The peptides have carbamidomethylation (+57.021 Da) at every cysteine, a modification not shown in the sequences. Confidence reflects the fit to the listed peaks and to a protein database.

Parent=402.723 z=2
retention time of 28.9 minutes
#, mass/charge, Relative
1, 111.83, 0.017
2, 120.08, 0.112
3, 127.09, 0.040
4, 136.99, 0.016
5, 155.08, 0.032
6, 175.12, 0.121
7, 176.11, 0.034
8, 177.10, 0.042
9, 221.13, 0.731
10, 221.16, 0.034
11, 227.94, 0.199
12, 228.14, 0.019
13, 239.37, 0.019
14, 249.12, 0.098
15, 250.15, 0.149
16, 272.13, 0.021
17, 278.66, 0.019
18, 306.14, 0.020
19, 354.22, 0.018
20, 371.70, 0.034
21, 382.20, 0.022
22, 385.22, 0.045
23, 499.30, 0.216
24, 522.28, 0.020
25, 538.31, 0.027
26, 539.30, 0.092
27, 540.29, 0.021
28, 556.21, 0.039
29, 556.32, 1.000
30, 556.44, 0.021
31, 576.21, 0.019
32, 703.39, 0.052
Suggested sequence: TFGPGGLR, 0.95
Elemental formula: C36H57N11O10 | Cleavages seen: 4 of 7 | Protein match: Indolethylamine N-methyltransferase (INMT, G5C3J7) | Residues: 48-55 | Taxon: Heterocephalus glaber | Precursor neutral mass: 803.431 Da
Fragment annotation:
  556.32 y6
  221.13 a2
  499.30 y5
  250.15 y5^2
  175.12 y1
  120.08 imm. F
  249.12 b2
  539.30 y6-17
  703.39 y7
  385.22 y4-17
  127.09 int(GP-28)
  155.08 int(GP)
  306.14 b3
  278.66 y6^2
  228.14 int(GGL)

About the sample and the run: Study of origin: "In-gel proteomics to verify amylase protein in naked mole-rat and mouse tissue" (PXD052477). Species listed for the study: Mus musculus and Heterocephalus glaber. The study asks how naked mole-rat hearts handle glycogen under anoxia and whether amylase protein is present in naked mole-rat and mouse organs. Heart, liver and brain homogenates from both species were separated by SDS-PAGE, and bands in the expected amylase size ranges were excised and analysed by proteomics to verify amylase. Experimental condition: extract: in-gel tryptic digest. Cleavage enzyme: trypsin. The instrument was Orbitrap Exploris 480, and the fragmentation method was HCD.